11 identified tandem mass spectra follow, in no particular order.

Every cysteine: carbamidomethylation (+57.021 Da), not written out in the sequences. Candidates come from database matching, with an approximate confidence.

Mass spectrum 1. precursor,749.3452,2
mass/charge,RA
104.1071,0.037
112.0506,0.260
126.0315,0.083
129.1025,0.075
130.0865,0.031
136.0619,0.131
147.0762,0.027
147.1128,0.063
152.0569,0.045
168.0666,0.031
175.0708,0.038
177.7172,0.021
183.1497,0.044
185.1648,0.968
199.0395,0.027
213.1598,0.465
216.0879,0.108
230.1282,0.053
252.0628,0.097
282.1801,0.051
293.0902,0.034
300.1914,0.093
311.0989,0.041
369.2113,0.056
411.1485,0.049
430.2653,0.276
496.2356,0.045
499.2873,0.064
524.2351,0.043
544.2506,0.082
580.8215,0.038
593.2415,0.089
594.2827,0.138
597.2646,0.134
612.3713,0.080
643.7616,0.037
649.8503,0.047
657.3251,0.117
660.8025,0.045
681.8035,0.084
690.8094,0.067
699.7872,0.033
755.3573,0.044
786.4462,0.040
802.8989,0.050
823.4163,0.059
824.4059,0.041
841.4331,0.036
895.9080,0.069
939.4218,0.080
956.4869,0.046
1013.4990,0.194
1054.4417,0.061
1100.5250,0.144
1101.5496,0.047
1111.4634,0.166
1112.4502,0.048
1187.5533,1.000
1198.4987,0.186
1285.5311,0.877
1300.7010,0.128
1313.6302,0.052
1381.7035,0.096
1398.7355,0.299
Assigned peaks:
* 147.1128 = y1 +K
* 430.2653 = y4 +PSV
* 597.2646 = y5 +S[Phospho]
* 939.4218 = y8 +DNI
* 1054.4417 = y9 +D
* 1111.4634 = y10 +G
* 1198.4987 = y11 +S
* 1285.5311 = y12 +S
* 213.1598 = b2 +VI
* 300.1914 = b3 +S
* 129.1025 = y1-H2O
* 130.0865 = y1-NH3
* 499.2873 = y5-H3PO4
* 612.3713 = y6-H3PO4
* 841.4331 = y8-H3PO4
* 1013.4990 = y10-H3PO4
* 1100.5250 = y11-H3PO4
* 1187.5533 = y12-H3PO4
* 594.2827 = y12-H3PO4^2+
* 690.8094 = y13-H2O^2+
* 282.1801 = b3-H2O
* 369.2113 = b4-H2O
* 185.1648 = a2
* 147.0762 = int SS-CO
* 175.0708 = int SS
Suggested sequence: VISSGDDNIS[Phospho]PSVK
Estimated confidence: secure, 99%
Alternatives: -
Chemical formula: C59H101N16O27P; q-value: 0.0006; Precursor neutral mass: 1496.676 Da

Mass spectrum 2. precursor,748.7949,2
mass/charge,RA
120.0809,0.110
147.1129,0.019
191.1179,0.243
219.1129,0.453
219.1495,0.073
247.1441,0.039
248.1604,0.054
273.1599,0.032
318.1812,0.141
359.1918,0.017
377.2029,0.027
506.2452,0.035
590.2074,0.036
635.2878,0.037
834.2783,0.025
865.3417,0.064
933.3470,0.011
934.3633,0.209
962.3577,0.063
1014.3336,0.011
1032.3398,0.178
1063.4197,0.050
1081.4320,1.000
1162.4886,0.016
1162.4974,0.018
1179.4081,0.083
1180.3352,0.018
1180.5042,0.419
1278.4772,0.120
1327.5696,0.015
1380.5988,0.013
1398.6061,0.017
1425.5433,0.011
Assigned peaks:
* 147.1129 = y1 +K
* 248.1604 = y2 +T
* 377.2029 = y3 +E
* 506.2452 = y4 +E
* 635.2878 = y5 +E
* 865.3417 = y7 +DD
* 1032.3398 = y8 +S[Phospho]
* 1179.4081 = y9 +F
* 590.2074 = y9^2+
* 1278.4772 = y10 +V
* 1425.5433 = y11 +F
* 219.1129 = b2 +AF
* 318.1812 = b3 +V
* 359.1918 = y3-H2O
* 934.3633 = y8-H3PO4
* 1014.3336 = y8-H2O
* 1081.4320 = y9-H3PO4
* 1180.5042 = y10-H3PO4
* 1327.5696 = y11-H3PO4
* 191.1179 = a2
* 219.1495 = int FV-CO
* 247.1441 = int FV
* 120.0809 = imm F
Suggested sequence: AFVFS[Phospho]DDEEETK
Estimated confidence: secure, 99%
Alternatives: -
Chemical formula: C62H90N13O28P; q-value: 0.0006; Precursor neutral mass: 1495.575 Da

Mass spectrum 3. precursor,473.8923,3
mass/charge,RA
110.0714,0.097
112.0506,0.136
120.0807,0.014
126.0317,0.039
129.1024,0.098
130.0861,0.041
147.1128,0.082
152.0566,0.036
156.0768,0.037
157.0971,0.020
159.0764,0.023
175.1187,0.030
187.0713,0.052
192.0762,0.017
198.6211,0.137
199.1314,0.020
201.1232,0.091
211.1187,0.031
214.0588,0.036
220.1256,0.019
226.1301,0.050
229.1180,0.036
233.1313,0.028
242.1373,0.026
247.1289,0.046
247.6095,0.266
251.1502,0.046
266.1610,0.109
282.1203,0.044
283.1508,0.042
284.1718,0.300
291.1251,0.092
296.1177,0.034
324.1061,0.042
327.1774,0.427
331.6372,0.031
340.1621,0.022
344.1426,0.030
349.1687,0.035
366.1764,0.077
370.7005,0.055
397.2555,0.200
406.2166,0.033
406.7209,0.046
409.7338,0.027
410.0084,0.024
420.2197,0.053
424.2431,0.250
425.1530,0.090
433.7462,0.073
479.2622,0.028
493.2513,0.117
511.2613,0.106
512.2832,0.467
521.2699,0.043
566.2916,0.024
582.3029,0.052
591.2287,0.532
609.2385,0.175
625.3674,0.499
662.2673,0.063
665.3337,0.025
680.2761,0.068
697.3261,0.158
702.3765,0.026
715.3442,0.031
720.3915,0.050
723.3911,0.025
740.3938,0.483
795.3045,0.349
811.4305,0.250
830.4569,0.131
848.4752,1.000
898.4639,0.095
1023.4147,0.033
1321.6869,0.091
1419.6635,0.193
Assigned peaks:
* 147.1128 = y1 +K
* 284.1718 = y2 +H
* 397.2555 = y3 +I
* 199.1314 = y3^2+
* 512.2832 = y4 +D
* 625.3674 = y5 +L
* 740.3938 = y6 +D
* 370.7005 = y6^2+
* 811.4305 = y7 +A
* 406.2166 = y7^2+
* 898.4639 = y8 +S
* 324.1061 = b2 +RS[Phospho]
* 425.1530 = b3 +T
* 609.2385 = b5 +PS
* 680.2761 = b6 +A
* 795.3045 = b7 +D
* 1023.4147 = b9 +LD
* 129.1024 = y1-H2O
* 130.0861 = y1-NH3
* 266.1610 = y2-H2O
* 226.1301 = b2-H3PO4
* 327.1774 = b3-H3PO4
* 511.2613 = b5-H3PO4
* 591.2287 = b5-H2O
* 582.3029 = b6-H3PO4
* 662.2673 = b6-H2O
* 331.6372 = b6-H2O^2+
* 697.3261 = b7-H3PO4
* 349.1687 = b7-H3PO4^2+
* 1419.6635 = prec
* 159.0764 = int SA
* 187.0713 = int AD
* 201.1232 = int DL-CO
* 229.1180 = int DL
* 251.1502 = int IH
* 344.1426 = int DLD
* 366.1764 = int DIH
* 479.2622 = int LDIH
* 110.0714 = imm H
Suggested sequence: RS[Phospho]TPSADLDIHK
Estimated confidence: probable, 90%
Alternatives: RST[Phospho]PSADLDIHK - outside chance, 5%
Positional isomers that this scan does not fully resolve.
Chemical formula: C56H95N18O23P; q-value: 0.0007; Precursor neutral mass: 1418.655 Da

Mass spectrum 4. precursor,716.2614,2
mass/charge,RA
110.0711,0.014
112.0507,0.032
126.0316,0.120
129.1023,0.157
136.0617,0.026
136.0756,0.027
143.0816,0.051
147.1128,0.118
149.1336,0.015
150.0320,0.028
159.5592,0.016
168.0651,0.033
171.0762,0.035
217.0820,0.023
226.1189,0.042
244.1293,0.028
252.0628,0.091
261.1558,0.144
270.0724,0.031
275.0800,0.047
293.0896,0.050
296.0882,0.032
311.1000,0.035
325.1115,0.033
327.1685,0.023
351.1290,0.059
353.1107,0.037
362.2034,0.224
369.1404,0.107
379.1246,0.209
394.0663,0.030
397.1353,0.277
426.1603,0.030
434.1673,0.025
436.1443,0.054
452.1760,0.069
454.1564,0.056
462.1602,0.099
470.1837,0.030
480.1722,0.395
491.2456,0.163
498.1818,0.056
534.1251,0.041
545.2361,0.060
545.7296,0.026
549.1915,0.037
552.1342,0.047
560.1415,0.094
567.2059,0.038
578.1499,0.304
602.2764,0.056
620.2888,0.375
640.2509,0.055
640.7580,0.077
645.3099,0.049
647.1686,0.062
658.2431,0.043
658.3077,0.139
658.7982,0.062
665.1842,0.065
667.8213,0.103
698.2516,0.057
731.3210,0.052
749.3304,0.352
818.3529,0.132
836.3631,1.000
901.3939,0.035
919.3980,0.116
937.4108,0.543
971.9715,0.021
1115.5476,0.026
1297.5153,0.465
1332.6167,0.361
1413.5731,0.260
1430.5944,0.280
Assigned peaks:
* 147.1128 = y1 +K
* 261.1558 = y2 +N
* 362.2034 = y3 +T
* 491.2456 = y4 +E
* 620.2888 = y5 +E
* 749.3304 = y6 +E
* 836.3631 = y7 +S
* 937.4108 = y8 +T
* 394.0663 = b3 +[Gln->pyro-Glu]-QDS[Phospho]
* 129.1023 = y1-H2O
* 244.1293 = y2-NH3
* 602.2764 = y5-H2O
* 731.3210 = y6-H2O
* 818.3529 = y7-H2O
* 919.3980 = y8-H2O
* 296.0882 = b3-H3PO4
* 397.1353 = b4-H3PO4
* 498.1818 = b5-H3PO4
* 578.1499 = b5-H2O
* 665.1842 = b6-H2O
* 217.0820 = int SE
Suggested sequence: [Gln->pyro-Glu]-QDS[Phospho]TTSEEETNK
Estimated confidence: probable, 95%
Alternatives: -
Chemical formula: C52H83N14O31P; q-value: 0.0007; Precursor neutral mass: 1430.508 Da

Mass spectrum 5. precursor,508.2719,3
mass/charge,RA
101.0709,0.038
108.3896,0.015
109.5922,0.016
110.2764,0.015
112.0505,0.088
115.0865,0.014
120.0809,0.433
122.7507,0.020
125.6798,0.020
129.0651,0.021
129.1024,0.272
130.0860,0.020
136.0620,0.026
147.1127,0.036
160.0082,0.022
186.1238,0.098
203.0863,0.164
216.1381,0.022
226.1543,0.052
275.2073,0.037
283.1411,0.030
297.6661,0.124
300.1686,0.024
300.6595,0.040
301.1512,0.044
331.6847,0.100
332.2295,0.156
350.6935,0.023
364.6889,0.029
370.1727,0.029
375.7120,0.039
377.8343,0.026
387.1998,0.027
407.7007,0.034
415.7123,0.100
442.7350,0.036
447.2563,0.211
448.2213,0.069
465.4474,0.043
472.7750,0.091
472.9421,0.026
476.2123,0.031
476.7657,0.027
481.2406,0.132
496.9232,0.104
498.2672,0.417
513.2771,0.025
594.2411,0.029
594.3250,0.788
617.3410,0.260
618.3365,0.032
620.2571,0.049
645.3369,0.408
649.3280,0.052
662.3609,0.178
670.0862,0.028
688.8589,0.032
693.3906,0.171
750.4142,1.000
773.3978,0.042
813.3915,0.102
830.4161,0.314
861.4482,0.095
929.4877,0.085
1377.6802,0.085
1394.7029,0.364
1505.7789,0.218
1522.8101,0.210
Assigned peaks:
* 147.1127 = y1 +K
* 275.2073 = y2 +K
* 332.2295 = y3 +G
* 447.2563 = y4 +D
* 594.3250 = y5 +F
* 297.6661 = y5^2+
* 693.3906 = y6 +V
* 750.4142 = y7 +G
* 375.7120 = y7^2+
* 513.2771 = y9^2+ +FQ
* 649.3280 = y12^2+ +TGN
* 1394.7029 = y13 +P
* 226.1543 = b2 +KP
* 498.2672 = b5 +TGN
* 645.3369 = b6 +F
* 773.3978 = b7 +Q
* 387.1998 = b7^2+
* 830.4161 = b8 +G
* 415.7123 = b8^2+
* 929.4877 = b9 +V
* 688.8589 = b13^2+
* 129.1024 = y1-H2O
* 130.0860 = y1-NH3
* 861.4482 = y8-NH3
* 1377.6802 = y13-NH3
* 481.2406 = b5-NH3
* 813.3915 = b8-NH3
* 617.3410 = a6
* 1522.8101 = prec
* 186.1238 = int GK
* 301.1512 = int DGK
* 370.1727 = int PTGN
* 448.2213 = int FDGK
* 101.0709 = imm Q
* 120.0809 = imm F
Suggested sequence: KPTGNFQGVFDGKK
Estimated confidence: secure, 99%
Alternatives: -
Chemical formula: C69H107N19O20; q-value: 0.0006; Precursor neutral mass: 1521.794 Da

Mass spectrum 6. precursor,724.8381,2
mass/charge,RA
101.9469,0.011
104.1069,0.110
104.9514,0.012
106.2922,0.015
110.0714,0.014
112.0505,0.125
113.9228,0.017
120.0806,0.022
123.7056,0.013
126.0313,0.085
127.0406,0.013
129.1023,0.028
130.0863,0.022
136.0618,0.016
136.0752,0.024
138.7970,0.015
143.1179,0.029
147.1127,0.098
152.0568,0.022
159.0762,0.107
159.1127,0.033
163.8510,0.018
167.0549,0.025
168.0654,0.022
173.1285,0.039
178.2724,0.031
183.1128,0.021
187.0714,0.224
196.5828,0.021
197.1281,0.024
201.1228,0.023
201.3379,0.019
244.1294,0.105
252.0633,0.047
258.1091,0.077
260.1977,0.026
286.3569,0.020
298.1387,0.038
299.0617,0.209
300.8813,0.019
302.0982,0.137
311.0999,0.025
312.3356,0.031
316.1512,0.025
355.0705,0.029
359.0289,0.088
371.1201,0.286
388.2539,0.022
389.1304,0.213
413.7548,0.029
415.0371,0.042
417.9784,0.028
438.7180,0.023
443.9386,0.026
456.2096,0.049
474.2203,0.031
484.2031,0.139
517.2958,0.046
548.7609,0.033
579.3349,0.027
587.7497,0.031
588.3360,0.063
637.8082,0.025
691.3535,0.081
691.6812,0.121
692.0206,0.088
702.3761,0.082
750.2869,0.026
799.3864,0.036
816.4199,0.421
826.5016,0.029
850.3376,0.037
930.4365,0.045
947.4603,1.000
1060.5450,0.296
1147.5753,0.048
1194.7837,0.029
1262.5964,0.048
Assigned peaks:
* 147.1127 = y1 +K
* 260.1977 = y2 +L
* 388.2539 = y3 +Q
* 517.2958 = y4 +E
* 588.3360 = y5 +A
* 702.3761 = y6 +N
* 816.4199 = y7 +N
* 947.4603 = y8 +M
* 1060.5450 = y9 +I
* 1147.5753 = y10 +S
* 1262.5964 = y11 +D
* 187.0714 = b2 +DA
* 302.0982 = b3 +D
* 389.1304 = b4 +S
* 129.1023 = y1-H2O
* 130.0863 = y1-NH3
* 799.3864 = y7-NH3
* 930.4365 = y8-NH3
* 371.1201 = b4-H2O
* 484.2031 = b5-H2O
* 159.0762 = a2
* 173.1285 = int SI-CO
* 183.1128 = int SI-H2O
* 201.1228 = int SI
* 258.1091 = int EQ
* 298.1387 = int DSI-H2O
* 316.1512 = int DSI
Suggested sequence: DADSIMNNAEQLK
Estimated confidence: secure, 99%
Alternatives: -
Chemical formula: C58H97N17O24S; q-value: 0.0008; Precursor neutral mass: 1447.662 Da

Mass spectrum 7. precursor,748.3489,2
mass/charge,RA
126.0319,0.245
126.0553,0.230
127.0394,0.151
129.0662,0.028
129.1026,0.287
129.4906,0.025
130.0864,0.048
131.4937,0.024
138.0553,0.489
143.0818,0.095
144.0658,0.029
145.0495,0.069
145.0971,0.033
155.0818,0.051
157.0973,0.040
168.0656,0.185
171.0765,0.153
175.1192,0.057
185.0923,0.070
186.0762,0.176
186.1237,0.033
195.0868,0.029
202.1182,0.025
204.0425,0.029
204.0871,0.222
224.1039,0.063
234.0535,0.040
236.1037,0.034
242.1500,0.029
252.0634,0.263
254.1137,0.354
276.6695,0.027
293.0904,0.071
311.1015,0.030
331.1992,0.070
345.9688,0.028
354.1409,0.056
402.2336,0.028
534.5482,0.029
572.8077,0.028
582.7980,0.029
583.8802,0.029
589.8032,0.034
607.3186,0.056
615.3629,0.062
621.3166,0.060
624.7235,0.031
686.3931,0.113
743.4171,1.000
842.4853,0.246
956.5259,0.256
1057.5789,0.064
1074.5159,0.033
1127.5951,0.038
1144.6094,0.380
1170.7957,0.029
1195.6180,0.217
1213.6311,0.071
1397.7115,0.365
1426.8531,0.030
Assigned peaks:
* 331.1992 = y3 +PSK
* 402.2336 = y4 +A
* 615.3629 = y6 +GR
* 686.3931 = y7 +A
* 743.4171 = y8 +G
* 842.4853 = y9 +V
* 956.5259 = y10 +N
* 1057.5789 = y11 +T
* 1144.6094 = y12 +S
* 572.8077 = y12^2+
* 185.0923 = b2 +SP
* 129.1026 = y1-H2O
* 130.0864 = y1-NH3
* 1127.5951 = y12-NH3
* 1213.6311 = y13-H3PO4
* 607.3186 = y13-H3PO4^2+
* 254.1137 = b3-H3PO4
* 582.7980 = b13-H3PO4^2+
* 157.0973 = a2
* 129.0662 = int GA
Suggested sequence: SPS[Phospho]STNVGAGRAPSK
Estimated confidence: secure, 99%
Alternatives: -
Chemical formula: C57H99N20O25P; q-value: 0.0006; Precursor neutral mass: 1494.683 Da

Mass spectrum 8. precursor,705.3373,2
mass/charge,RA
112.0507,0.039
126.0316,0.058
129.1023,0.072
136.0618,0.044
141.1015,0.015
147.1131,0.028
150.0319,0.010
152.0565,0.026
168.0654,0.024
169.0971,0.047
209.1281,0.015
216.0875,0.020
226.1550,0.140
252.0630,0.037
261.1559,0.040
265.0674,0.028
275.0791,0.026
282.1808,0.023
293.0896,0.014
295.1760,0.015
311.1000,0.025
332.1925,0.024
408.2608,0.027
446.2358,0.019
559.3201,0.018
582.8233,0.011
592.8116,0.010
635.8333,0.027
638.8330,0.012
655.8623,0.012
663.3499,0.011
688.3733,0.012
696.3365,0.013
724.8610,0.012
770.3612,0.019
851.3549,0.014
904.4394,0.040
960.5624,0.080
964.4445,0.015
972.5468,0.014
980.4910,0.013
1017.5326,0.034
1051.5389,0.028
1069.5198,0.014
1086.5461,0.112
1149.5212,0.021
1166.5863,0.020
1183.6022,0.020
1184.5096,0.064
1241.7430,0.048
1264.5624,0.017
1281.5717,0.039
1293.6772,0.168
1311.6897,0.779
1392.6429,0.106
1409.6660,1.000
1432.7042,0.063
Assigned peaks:
* 147.1131 = y1 +K
* 261.1559 = y2 +N
* 332.1925 = y3 +A
* 446.2358 = y4 +N
* 559.3201 = y5 +L
* 904.4394 = y8 +SEE
* 1017.5326 = y9 +I
* 1184.5096 = y10 +S[Phospho]
* 1281.5717 = y11 +P
* 226.1550 = b2 +KP
* 851.3549 = b7
* 964.4445 = b8 +L
* 1149.5212 = b10 +NA
* 129.1023 = y1-H2O
* 1086.5461 = y10-H3PO4
* 1183.6022 = y11-H3PO4
* 209.1281 = b2-NH3
* 295.1760 = b3-H3PO4
* 408.2608 = b4-H3PO4
* 1051.5389 = b10-H3PO4
* 696.3365 = prec-H2O^2+
* 1409.6660 = prec
Suggested sequence: KPS[Phospho]ISEELNANK
Estimated confidence: secure, 99%
Alternatives: -
Chemical formula: C56H97N16O24P; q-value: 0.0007; Precursor neutral mass: 1408.660 Da

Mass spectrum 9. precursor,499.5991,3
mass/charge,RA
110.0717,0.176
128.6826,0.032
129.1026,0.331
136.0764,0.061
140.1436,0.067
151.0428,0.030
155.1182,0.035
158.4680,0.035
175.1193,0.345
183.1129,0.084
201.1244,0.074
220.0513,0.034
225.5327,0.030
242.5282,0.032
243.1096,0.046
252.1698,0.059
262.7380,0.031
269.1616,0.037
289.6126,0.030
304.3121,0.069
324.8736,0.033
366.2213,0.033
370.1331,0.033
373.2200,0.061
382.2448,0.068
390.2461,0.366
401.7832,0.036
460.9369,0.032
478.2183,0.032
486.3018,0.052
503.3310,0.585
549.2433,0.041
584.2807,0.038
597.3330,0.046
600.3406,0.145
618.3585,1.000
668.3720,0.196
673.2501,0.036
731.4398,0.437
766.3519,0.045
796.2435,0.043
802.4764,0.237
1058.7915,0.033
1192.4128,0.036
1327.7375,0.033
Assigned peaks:
* 175.1193 = y1 +R
* 390.2461 = y3 +SK
* 503.3310 = y4 +L
* 252.1698 = y4^2+
* 618.3585 = y5 +D
* 731.4398 = y6 +L
* 366.2213 = y6^2+
* 802.4764 = y7 +A
* 766.3519 = b7
* 373.2200 = y3-NH3
* 486.3018 = y4-NH3
* 183.1129 = b2-NH3
* 269.1616 = b3-H3PO4
* 382.2448 = b4-H3PO4
* 549.2433 = b5-H2O
* 597.3330 = b6-H3PO4
* 668.3720 = b7-H3PO4
* 201.1244 = int LS
Suggested sequence: KAS[Phospho]LSQALDLSKR
Estimated confidence: probable, 90%
Alternatives: KASLS[Phospho]QALDLSKR - outside chance, 5%
Positional isomers that this scan does not fully resolve.
Chemical formula: C60H110N19O23P; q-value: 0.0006; Precursor neutral mass: 1495.775 Da

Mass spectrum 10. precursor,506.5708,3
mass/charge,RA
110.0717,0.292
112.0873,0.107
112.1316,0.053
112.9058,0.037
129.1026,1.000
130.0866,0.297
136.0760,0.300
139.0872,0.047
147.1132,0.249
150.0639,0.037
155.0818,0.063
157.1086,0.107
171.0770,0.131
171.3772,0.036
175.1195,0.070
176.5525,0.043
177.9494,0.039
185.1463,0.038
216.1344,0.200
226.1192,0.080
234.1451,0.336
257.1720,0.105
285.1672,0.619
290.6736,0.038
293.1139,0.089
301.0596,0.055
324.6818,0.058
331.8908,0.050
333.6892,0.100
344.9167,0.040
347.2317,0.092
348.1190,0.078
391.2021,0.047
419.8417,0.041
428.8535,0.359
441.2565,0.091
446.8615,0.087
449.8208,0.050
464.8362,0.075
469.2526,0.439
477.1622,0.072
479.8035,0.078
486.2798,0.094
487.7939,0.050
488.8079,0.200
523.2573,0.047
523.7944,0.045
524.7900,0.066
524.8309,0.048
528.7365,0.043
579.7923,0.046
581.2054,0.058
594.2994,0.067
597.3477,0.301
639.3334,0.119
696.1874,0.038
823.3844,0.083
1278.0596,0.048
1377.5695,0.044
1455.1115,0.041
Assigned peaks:
* 147.1132 = y1 +K
* 234.1451 = y2 +S
* 347.2317 = y3 +L
* 639.3334 = y5 +YE
* 285.1672 = b2 +RQ
* 469.2526 = b4 +PS
* 597.3477 = b5 +K
* 129.1026 = y1-H2O
* 130.0866 = y1-NH3
* 216.1344 = y2-H2O
* 823.3844 = y7-H3PO4
* 333.6892 = b6-H3PO4^2+
* 391.2021 = b7-H3PO4^2+
* 257.1720 = a2
* 441.2565 = a4
* 226.1192 = int QP
* 293.1139 = int YE
* 112.0873 = imm R-NH3
* 136.0760 = imm Y
Suggested sequence: RQPSKS[Phospho]DYELSK
Estimated confidence: secure, 99%
Alternatives: -
Chemical formula: C61H101N18O25P; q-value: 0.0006; Precursor neutral mass: 1516.691 Da

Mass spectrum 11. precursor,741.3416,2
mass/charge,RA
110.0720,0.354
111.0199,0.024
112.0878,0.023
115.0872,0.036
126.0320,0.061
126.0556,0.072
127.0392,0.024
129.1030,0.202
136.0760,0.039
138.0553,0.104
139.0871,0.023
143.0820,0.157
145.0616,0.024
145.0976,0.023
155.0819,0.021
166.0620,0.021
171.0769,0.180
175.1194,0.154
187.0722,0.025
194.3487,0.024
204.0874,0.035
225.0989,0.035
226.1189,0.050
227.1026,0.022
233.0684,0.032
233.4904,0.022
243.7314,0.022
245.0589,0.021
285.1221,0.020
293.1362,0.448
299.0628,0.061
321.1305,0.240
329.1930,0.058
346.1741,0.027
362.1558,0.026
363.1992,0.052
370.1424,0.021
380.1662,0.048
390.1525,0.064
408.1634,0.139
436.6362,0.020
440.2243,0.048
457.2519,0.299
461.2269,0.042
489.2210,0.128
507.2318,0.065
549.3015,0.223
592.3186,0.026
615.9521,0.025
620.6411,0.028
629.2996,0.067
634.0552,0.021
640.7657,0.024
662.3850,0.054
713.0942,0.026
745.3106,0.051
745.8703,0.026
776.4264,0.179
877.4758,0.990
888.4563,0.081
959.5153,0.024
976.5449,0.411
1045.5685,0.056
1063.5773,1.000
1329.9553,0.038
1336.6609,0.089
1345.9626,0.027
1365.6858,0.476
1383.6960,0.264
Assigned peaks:
* 175.1194 = y1 +R
* 363.1992 = y3 +TS
* 549.3015 = y5 +SV
* 662.3850 = y6 +L
* 776.4264 = y7 +N
* 877.4758 = y8 +T
* 976.5449 = y9 +V
* 1063.5773 = y10 +S
* 346.1741 = y3-NH3
* 959.5153 = y9-NH3
* 1045.5685 = y10-H2O
* 321.1305 = b4-H3PO4
* 408.1634 = b5-H3PO4
* 507.2318 = b6-H3PO4
* 225.0989 = int HS
* 110.0720 = imm H
* 112.0878 = imm R-NH3
Suggested sequence: GS[Phospho]GHSVTNLSVTSR
Estimated confidence: secure, 98%
Alternatives: -
Chemical formula: C56H97N20O25P; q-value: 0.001; Precursor neutral mass: 1480.669 Da

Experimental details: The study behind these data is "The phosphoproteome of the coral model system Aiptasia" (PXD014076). Species: Exaiptasia diaphana. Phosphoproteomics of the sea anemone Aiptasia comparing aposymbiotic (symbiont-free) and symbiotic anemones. The peptides result from digestion with trypsin. Processing: isotope clusters collapsed and converted to charge 1; other peaks left as measured.